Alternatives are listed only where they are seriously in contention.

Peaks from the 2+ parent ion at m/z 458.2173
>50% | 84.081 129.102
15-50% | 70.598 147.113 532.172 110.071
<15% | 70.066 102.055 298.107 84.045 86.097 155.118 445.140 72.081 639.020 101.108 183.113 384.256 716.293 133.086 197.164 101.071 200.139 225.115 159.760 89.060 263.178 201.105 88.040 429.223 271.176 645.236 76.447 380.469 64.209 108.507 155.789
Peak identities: Imm-K-NH3 84.081, Imm-L/I 86.097, a1 101.108, y1-H2O 129.102, y1 147.113, b2-NH3 183.113, b2 200.139, b3 271.176, y2 298.107, b4 384.256, y3 445.140, y4 532.172, y6 716.293
Sequence: KAALSM[Oxidation]C[Trioxidation]K
Estimated probability: 0.90
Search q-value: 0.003; Protein: Prostaglandin-H2 D-isomerase (PTGDS, P41222); Protein positions: 59-66; Protein's organism: Homo sapiens; Precursor neutral mass: 914.420 Da; Order taken from the database: K1-A2

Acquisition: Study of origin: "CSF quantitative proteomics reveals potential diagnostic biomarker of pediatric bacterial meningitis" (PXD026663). The sample analysed here came from Homo sapiens. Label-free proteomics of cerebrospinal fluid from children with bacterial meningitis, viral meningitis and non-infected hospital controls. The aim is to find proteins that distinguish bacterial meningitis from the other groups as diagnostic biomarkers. Conditions of this sample: material: cerebrospinal fluid. Protease: trypsin. The instrument in this experiment was Q Exactive. Fragments with a clear isotope pattern were recalculated as singly charged ions.